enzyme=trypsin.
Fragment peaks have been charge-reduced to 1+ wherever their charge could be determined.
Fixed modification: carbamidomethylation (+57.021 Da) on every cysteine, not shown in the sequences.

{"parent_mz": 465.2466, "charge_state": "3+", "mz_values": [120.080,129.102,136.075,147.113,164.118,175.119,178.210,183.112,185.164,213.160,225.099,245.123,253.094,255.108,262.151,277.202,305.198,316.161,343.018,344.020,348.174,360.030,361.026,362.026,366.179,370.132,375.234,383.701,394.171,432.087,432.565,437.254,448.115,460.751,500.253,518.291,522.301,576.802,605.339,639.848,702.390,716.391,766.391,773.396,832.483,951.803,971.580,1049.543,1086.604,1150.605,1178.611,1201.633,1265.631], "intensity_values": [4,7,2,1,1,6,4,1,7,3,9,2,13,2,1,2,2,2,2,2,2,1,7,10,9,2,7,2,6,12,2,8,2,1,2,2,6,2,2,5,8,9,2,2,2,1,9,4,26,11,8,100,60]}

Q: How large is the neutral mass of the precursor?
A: 1392.718 Da, obtained as 3 × (m/z − 1.00728).

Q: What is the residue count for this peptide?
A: 11 residues.

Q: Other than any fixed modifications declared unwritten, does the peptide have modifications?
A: Yes, specifically oxidation on M7.

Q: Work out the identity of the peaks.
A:
ion	m/z
y10-CH4SO	1201.633
y10	1265.631
y9-CH4SO	1086.604
y9	1150.605
y8-CH4SO	971.580
y6-CH4SO	702.390
y3	375.234
y1	175.119
y4	522.301
imm(F)	120.080
y5-CH4SO	605.339
y8 2+	518.291
y6	766.391
y2-NH3	245.123
y6 2+	383.701
y2	262.151

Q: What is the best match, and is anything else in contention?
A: KDDRLPM[Oxidation]FLSR
Confidence: high, 99%

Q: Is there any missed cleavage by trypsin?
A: Yes, 2; the enzyme did not cut after K1 and R4.

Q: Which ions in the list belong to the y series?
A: y1, y2, y3, y4, y6, y8, y9 and y10.

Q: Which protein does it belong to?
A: Cytosolic purine 5'-nucleotidase isoform X1 (LOC118276080, A0A9R0DEE4, Spodoptera frugiperda), residues 281 to 291 (other genes whose proteins hold it: 2).

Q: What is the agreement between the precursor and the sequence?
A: Using the theoretical m/z of 465.2467, one obtains an error of -0.3 ppm.